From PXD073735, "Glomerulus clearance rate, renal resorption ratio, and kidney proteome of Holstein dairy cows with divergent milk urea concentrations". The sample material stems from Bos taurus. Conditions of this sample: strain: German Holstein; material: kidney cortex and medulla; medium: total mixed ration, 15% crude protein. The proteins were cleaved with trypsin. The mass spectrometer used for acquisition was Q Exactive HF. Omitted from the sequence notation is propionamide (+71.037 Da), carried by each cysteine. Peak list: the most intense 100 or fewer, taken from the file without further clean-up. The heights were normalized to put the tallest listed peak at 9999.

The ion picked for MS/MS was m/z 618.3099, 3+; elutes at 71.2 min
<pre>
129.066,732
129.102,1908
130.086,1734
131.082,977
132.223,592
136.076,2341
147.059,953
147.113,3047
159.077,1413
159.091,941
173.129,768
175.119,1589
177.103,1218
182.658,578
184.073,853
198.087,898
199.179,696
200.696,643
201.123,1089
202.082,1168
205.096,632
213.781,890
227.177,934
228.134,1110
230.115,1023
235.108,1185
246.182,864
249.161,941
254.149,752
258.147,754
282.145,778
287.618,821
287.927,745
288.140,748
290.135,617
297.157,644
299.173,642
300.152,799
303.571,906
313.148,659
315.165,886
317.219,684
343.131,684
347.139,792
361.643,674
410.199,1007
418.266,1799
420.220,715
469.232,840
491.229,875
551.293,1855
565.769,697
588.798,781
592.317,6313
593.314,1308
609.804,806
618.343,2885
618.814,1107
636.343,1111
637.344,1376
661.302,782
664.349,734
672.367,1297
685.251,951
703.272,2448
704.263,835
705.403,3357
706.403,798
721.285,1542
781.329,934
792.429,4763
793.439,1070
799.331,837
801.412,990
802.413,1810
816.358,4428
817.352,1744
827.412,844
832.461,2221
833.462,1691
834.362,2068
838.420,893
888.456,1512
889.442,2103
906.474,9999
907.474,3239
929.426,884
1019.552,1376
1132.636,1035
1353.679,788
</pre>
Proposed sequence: GTGEM[Oxidation]TQLLNSLCTAVK
Conf.: firm
Formula: C76H133N21O28S2 | Calculated monoisotopic mass: 1851.9070 Da | Error: +0.5 ppm | Cleavages seen: 11 of 16 | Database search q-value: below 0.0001
Matched peaks: 129.102 y1-H2O+; 130.086 y1-NH3+; 131.082 a2+; 147.113 y1+; 159.077 b2+; 184.073 int. NS-H2O; 198.087 b3-H2O+; 199.179 int. LL-CO; 201.123 y4-NH3++; 202.082 int. NS; 227.177 int. LL; 228.134 int. LN; 230.115 int. TQ; 246.182 y2+; 288.140 int. LC; 297.157 int. LNS-H2O; 315.165 int. LNS; 317.219 y3+; 347.139 int. CTA; 418.266 y4+; 592.317 y5+; 672.367 y12-H2O++; 703.272 b7-H2O+; 704.263 b7-NH3+; 705.403 y6+; 706.403 y6+ M+1; 721.285 b7+; 792.429 y7+; 793.439 y7+ M+1; 816.358 b8-H2O+; 834.362 b8+; 888.456 y8-H2O+; 889.442 y8-NH3+; 906.474 y8+; 907.474 y8+ M+1; 1019.552 y9+; 1132.636 y10+